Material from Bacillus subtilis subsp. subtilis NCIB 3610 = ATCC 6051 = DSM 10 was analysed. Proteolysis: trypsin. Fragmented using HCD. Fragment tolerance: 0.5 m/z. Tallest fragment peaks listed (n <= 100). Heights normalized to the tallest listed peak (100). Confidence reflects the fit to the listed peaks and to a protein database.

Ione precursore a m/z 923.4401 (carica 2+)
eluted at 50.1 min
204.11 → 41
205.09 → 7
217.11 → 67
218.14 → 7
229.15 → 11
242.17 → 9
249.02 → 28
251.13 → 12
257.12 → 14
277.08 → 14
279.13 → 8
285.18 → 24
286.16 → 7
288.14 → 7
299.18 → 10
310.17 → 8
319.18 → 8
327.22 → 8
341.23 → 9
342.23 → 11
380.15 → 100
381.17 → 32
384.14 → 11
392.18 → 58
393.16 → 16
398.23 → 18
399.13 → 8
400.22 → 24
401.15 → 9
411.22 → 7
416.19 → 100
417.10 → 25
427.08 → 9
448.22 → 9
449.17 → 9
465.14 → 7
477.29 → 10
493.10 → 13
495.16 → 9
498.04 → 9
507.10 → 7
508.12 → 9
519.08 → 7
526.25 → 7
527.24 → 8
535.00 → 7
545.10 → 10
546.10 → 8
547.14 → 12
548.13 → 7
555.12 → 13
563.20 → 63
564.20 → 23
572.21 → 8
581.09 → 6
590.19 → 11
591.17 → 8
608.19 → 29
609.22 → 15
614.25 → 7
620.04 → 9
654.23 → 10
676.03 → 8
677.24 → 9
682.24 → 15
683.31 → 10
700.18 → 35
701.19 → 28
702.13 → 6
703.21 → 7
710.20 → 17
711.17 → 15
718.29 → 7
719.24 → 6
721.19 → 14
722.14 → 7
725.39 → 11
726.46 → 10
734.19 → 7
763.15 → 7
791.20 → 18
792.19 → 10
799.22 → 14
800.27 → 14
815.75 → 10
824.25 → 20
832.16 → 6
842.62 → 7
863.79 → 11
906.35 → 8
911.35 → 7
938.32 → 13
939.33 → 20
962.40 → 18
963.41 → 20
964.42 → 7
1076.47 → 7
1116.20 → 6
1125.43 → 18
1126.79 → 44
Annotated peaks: y2 (204.11); y3 (319.18); y4 (416.19); y5 (563.20); y6 (700.18); y7 (799.22); y7++ (400.22); y8 (962.40); y9 (1125.43); y11++ (677.24); b2 (217.11); b3 (380.15); b4 (493.10); b5 (608.19); b6 (721.19); y6-H2O (682.24); b5-H2O (590.19); b6-H2O (703.21); a4 (465.14); b3 isotope (381.17); y4 isotope (417.10); y5 isotope (564.20); b5 isotope (609.22); b6 isotope (722.14)
Putative IDs: {"TDYIDLYYVHFPDGK": 0.99}
Elemental formula: C88H120N18O26 | Theoretical neutral mass: 1844.8621 Da | Cleavages seen: 12 of 14 | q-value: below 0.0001 | Species: Bacillus subtilis | Neutral mass: 1844.866 Da